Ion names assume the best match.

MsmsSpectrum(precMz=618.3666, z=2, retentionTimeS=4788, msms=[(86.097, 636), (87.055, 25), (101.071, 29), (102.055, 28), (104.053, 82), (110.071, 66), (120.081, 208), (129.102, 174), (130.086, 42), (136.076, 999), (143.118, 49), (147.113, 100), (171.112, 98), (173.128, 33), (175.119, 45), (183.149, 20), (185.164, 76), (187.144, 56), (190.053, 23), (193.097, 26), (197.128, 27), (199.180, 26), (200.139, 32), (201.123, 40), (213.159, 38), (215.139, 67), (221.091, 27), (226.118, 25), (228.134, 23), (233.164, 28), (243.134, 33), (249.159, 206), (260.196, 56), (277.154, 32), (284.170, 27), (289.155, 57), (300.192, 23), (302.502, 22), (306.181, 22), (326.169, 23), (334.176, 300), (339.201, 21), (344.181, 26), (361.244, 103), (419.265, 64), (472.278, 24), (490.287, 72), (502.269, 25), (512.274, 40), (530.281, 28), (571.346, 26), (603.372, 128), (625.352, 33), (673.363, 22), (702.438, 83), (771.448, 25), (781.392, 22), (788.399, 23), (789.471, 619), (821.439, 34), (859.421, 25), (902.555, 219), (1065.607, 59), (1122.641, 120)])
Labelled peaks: y1 +K = 147.113 | y2 +L = 260.196 | y3 +T = 361.244 | y4 +E = 490.287 | y5 +I = 603.372 | y6 +V = 702.438 | y7 +S = 789.471 | y8 +I = 902.555 | y10 +GY = 1122.641 | b2 +LG = 171.112 | b3 +Y = 334.176 | y1-H2O = 129.102 | y1-NH3 = 130.086 | y4-H2O = 472.278 | a2 = 143.118 | a3 = 306.181 | IS-CO internal = 173.128 | VI-CO internal = 185.164 | TL-CO internal = 187.144 | GY-CO internal = 193.097 | TL-H2O internal = 197.128 | IS internal = 201.123 | VI internal = 213.159 | TL internal = 215.139 | GY internal = 221.091 | IE internal = 243.134 | YI-CO internal = 249.159 | YI internal = 277.154 | ISV internal = 300.192 | IET-H2O internal = 326.169 | IET internal = 344.181 | imm L/I = 86.097 | imm E = 102.055 | imm Y = 136.076
Candidate: LGYISVIETLK (prob. 0.99)
Modifications: none
Molecular formula: C58H98N12O17
Calculated monoisotopic mass: 1234.7173 Da
Precursor error: +1.1 ppm
Explained intensity: 80%
Neutral mass: 1234.719 Da

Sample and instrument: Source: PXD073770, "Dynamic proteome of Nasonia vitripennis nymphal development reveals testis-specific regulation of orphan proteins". The sample was obtained from Nasonia vitripennis. Protease: trypsin. Analysis was carried out on Q Exactive HF.